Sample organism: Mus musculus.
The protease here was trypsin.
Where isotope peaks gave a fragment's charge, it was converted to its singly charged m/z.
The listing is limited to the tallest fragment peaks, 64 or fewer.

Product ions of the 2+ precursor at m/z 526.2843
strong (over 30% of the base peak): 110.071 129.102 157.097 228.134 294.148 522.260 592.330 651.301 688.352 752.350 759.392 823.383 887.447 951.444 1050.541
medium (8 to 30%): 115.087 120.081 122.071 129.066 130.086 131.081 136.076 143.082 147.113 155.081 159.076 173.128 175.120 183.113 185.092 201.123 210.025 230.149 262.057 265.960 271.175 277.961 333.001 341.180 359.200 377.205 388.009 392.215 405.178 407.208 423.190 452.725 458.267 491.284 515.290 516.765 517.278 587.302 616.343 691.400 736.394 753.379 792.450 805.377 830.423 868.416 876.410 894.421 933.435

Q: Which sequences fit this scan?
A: TGTTVTVSSAK (0.99)

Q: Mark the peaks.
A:
129.102: y1-H2O
130.086: y1-NH3
131.081: a2
147.113: y1
159.076: b2
201.123: y2-NH3
392.215: y4
491.284: y5
517.278: parent-H2O^2+
592.330: y6
691.400: y7
792.450: y8
887.447: b10-H2O